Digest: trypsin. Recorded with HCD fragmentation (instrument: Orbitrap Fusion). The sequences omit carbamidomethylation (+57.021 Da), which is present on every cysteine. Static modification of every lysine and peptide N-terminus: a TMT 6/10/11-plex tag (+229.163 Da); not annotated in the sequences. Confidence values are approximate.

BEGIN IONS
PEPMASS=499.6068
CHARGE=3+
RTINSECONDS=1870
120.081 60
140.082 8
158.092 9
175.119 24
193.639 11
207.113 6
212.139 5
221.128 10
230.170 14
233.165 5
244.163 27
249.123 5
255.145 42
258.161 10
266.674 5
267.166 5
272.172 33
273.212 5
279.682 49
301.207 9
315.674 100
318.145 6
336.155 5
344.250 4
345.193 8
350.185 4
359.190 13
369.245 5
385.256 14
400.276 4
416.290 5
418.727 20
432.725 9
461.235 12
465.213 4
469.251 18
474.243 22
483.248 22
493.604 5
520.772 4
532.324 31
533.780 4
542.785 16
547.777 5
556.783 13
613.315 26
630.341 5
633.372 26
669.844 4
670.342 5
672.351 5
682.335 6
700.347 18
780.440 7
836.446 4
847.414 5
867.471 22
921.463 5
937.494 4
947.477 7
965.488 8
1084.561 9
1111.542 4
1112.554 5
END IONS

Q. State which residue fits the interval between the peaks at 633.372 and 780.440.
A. Taking the difference yields 147.068, in agreement with phenylalanine (F), residue mass 147.068.

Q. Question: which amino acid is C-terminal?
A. Arginine, R.

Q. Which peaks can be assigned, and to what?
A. 175.119 y1 +R, 272.172 y2 +P, 385.256 y3 +I, 532.324 y4 +F, 633.372 y5 +T, 780.440 y6 +F, 867.471 y7 +S, 1111.542 y9 +ED, 193.639 b1²⁺ +R, 258.161 b2²⁺ +E, 630.341 b3 +D, 315.674 b3²⁺, 359.190 b4²⁺ +S, 432.725 b5²⁺ +F, 965.488 b6 +T, 483.248 b6²⁺, 1112.554 b7 +F, 556.783 b7²⁺, 158.092 y1-NH3, 255.145 y2-NH3, 700.347 b4-NH3, 350.185 b4-H2O²⁺, 847.414 b5-NH3, 947.477 b6-H2O, 474.243 b6-H2O²⁺, 547.777 b7-H2O²⁺, 937.494 a6, 1084.561 a7, 493.604 parent-H2O³⁺, 221.128 int(FT-CO), 249.123 int(FT), 318.145 int(SFT-H2O), 336.155 int(SFT), 120.081 Imm-F, 230.170 tag ion

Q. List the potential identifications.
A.
- REDSFTFIPR | 0.99

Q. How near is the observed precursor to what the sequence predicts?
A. The theoretical m/z is 499.6068, which gives an error of 0.0 ppm.

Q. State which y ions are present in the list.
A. y1, y2, y3, y4, y5, y6, y7 and y9.

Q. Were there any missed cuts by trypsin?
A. 1 in total, after R1.

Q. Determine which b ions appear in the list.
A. b1, b2, b3, b4, b5, b6 and b7.